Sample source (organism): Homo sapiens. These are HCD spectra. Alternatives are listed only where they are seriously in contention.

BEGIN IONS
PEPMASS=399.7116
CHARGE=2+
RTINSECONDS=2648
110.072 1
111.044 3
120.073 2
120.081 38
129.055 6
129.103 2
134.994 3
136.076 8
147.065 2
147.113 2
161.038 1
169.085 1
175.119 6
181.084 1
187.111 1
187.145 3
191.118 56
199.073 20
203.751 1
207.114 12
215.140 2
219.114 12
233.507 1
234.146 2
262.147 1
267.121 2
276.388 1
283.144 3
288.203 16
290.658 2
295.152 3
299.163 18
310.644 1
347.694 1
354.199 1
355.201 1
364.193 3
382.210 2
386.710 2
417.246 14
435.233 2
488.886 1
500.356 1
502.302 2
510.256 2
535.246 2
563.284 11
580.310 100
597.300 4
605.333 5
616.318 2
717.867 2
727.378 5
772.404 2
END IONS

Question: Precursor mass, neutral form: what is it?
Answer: The expression (m/z − 1.00728) × 2 evaluates to 797.409 Da.

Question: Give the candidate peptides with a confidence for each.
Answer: {"AFYQ(+0.98)LR": "almost certain, 99%"}

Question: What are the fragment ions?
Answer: y1+ (175.119); y2+ (288.203); y3+ (417.246); y4+ (580.310); y4++ (290.658); y5+ (727.378); y5++ (364.193); b2+ (219.114); y4-NH3+ (563.284); a2+ (191.118); imm F (120.081); imm Y (136.076)

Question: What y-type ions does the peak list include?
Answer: y1, y2, y3, y4 and y5.

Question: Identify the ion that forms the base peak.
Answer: The peak at m/z 580.310 comes from y4+, that is, the last 4 residues (YQLR), charge 1+.